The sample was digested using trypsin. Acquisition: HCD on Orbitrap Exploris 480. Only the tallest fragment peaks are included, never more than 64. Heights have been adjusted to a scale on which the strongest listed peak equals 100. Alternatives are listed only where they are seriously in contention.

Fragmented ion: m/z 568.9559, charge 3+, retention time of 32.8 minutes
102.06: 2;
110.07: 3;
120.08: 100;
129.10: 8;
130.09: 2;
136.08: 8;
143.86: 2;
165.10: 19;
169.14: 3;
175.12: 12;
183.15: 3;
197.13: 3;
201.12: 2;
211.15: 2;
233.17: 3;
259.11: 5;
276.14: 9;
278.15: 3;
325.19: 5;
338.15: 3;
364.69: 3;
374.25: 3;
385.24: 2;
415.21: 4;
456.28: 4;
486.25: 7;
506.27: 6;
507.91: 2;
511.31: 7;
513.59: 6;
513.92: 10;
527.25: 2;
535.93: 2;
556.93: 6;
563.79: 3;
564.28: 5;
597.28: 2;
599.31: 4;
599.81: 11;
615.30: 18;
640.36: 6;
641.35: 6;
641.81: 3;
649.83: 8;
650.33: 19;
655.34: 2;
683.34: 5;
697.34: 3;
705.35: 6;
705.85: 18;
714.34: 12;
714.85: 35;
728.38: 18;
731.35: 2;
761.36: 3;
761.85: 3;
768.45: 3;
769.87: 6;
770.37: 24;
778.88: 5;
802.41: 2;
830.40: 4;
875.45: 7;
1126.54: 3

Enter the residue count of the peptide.
Residue count: 15.

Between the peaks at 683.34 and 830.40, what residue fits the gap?
The gap equals 147.06 and corresponds to phenylalanine (F), which has a residue mass of 147.07.

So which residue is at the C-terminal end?
K (lysine).

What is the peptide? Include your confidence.
  VPLNSDGFFLEAHMK	99%

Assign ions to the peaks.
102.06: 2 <immonium E>;
110.07: 3 <immonium H>;
120.08: 100 <immonium F>;
129.10: 8 <y_1-H2O>;
130.09: 2 <y_1-NH3>;
136.08: 8 <unknown>;
143.86: 2 <unknown>;
165.10: 19 <unknown>;
169.14: 3 <a_2>;
175.12: 12 <unknown>;
183.15: 3 <unknown>;
197.13: 3 <b_2>;
201.12: 2 <unknown>;
211.15: 2 <unknown>;
233.17: 3 <unknown>;
259.11: 5 <unknown>;
276.14: 9 <unknown>;
278.15: 3 <y_2>;
325.19: 5 <int(PLN)>;
338.15: 3 <int(EAH)>;
364.69: 3 <y_6²⁺>;
374.25: 3 <unknown>;
385.24: 2 <unknown>;
415.21: 4 <y_3>;
456.28: 4 <unknown>;
486.25: 7 <y_4>;
506.27: 6 <unknown>;
507.91: 2 <unknown>;
511.31: 7 <unknown>;
513.59: 6 <unknown>;
513.92: 10 <unknown>;
527.25: 2 <unknown>;
535.93: 2 <y_14³⁺>;
556.93: 6 <unknown>;
563.79: 3 <unknown>;
564.28: 5 <unknown>;
597.28: 2 <y_5-H2O>;
599.31: 4 <unknown>;
599.81: 11 <unknown>;
615.30: 18 <y_5>;
640.36: 6 <unknown>;
641.35: 6 <unknown>;
641.81: 3 <unknown>;
649.83: 8 <unknown>;
650.33: 19 <unknown>;
655.34: 2 <unknown>;
683.34: 5 <b_7>;
697.34: 3 <unknown>;
705.35: 6 <b_13-H2O²⁺>;
705.85: 18 <b_13-NH3²⁺>;
714.34: 12 <b_13²⁺>;
714.85: 35 <unknown>;
728.38: 18 <y_6>;
731.35: 2 <unknown>;
761.36: 3 <unknown>;
761.85: 3 <unknown>;
768.45: 3 <unknown>;
769.87: 6 <unknown>;
770.37: 24 <unknown>;
778.88: 5 <unknown>;
802.41: 2 <a_8>;
830.40: 4 <b_8>;
875.45: 7 <y_7>;
1126.54: 3 <unknown>